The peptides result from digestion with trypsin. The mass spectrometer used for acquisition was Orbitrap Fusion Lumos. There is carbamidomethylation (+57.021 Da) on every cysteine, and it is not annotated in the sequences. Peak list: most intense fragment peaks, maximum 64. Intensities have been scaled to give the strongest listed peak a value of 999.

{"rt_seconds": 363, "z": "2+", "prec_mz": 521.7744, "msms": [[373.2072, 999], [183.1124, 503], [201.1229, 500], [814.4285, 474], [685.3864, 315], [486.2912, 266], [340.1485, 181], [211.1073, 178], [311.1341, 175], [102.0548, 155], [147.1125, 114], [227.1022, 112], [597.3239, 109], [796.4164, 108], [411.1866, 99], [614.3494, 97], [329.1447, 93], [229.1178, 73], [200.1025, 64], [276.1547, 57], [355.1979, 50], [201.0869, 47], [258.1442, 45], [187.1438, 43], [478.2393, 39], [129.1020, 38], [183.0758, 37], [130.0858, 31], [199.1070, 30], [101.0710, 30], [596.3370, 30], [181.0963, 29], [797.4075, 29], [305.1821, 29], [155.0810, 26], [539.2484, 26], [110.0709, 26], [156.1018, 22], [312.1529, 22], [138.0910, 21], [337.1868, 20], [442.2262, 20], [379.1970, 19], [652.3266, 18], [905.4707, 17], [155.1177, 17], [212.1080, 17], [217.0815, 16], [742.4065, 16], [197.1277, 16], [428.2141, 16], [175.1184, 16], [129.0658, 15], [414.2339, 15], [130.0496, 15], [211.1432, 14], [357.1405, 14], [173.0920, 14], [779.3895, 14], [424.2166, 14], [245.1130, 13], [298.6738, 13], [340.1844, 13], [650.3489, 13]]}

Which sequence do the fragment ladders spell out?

The precursor is at m/z 521.7744, its charge is 2+, and its neutral mass is 1041.534 Da.

Reading from the C-terminal end, the y series starts at water plus a proton (19.018):
y1 147.1125: +128.0947 = K
y2 276.1547: +129.0422 = E
y3 373.2072: +97.0525 = P
y4 486.2912: +113.0840 = L/I
y5 614.3494: +128.0582 = Q
y6 685.3864: +71.0370 = A
y7 814.4285: +129.0421 = E
Gap from the last y ion to MH+: 228.11 = a gap, perhaps D + L/I, or E + V, or M + P

The steps fix <228.11>EAQLPEK, where a mass stands for residues that they leave open. L is written for L/I.

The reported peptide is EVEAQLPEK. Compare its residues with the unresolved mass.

228.11 = EV (calculated 228.111)
Total: 1041.534 Da calculated, 1041.534 Da from the precursor.

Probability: 99%
Labelled peaks: 101.0710 Q immonium, 102.0548 a1+, 129.1020 y1-H2O+, 130.0858 y1-NH3+, 147.1125 y1+, 173.0920 internal EA-CO, 183.0758 internal EA-H2O, 199.1070 internal PE-CO, 200.1025 internal AQ, 201.0869 internal EA, 201.1229 a2+, 211.1073 b2-H2O+, 211.1432 internal LP, 227.1022 internal PE, 229.1178 b2+, 258.1442 y2-H2O+, 276.1547 y2+, 298.6738 y5-H2O++, 311.1341 internal EAQ-H2O, 329.1447 internal EAQ, 340.1485 b3-H2O+, 340.1844 internal LPE, 355.1979 y3-H2O+, 373.2072 y3+, 411.1866 b4-H2O+, 428.2141 internal VEAQ, 442.2262 internal EAQL, 486.2912 y4+, 539.2484 b5-H2O+, 596.3370 y5-H2O+, 597.3239 y5-NH3+, 614.3494 y5+, 652.3266 b6-H2O+, 685.3864 y6+, 796.4164 y7-H2O+, 797.4075 y7-NH3+, 814.4285 y7+